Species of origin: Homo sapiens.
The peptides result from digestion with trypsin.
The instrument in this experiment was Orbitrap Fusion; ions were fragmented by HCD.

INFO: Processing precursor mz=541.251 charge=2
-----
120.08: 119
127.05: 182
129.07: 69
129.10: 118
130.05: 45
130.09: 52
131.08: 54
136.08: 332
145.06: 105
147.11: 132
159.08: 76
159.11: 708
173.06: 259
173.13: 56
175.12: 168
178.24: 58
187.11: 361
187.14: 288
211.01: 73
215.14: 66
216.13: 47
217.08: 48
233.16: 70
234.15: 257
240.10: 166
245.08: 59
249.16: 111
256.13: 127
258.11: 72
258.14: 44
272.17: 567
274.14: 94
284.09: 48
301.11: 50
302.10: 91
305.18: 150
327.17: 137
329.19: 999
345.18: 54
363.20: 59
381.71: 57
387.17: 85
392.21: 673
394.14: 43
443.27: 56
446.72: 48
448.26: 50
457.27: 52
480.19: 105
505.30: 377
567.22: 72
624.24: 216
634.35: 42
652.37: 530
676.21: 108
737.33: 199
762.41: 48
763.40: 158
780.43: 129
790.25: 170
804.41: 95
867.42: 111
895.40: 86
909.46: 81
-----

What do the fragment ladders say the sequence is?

For the precursor at m/z 541.251 in charge state 2+, the neutral mass is 1080.487 Da.

Reading the y ions from the C-terminus, with water plus a proton (19.018) as the start:
y1 175.12: +156.10 = R
y2 272.17: +97.05 = P
y3 329.19: +57.02 = G
y4 480.19: +151.00 = C(+47.98)
y5 567.22: +87.03 = S
y6 624.24: +57.02 = G
y7 737.33: +113.09 = L/I
y9 895.40: +158.07 = possibly A + S, or G + T (order not shown)
From the last y ion up to MH+: 186.09 = possibly W, or S + V (order not shown)

b series, N-terminal residue first, counted from a proton (1.007):
b2 187.11: +186.10 = possibly S + V (order not shown)
b3 274.14: +87.03 = S
b4 345.18: +71.04 = A

Reading, N- to C-terminus: {186.10}SALGSC(triox)GPR (unresolved stretches are given as masses). L is written for L/I.

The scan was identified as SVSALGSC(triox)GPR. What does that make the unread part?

The gap of 186.10 is SV, calculated 186.100.
Whole peptide: calculated 1080.487 Da, measured 1080.487.

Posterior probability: 0.90
Explained peaks:
  175.12 y1 +R
  272.17 y2 +P
  329.19 y3 +G
  480.19 y4 +C(triox)
  567.22 y5 +S
  624.24 y6 +G
  737.33 y7 +L
  895.40 y9 +SA
  187.11 b2 +SV
  274.14 b3 +S
  345.18 b4 +A
  256.13 b3-H2O
  327.17 b4-H2O
  159.11 a2
  258.14 int. VSA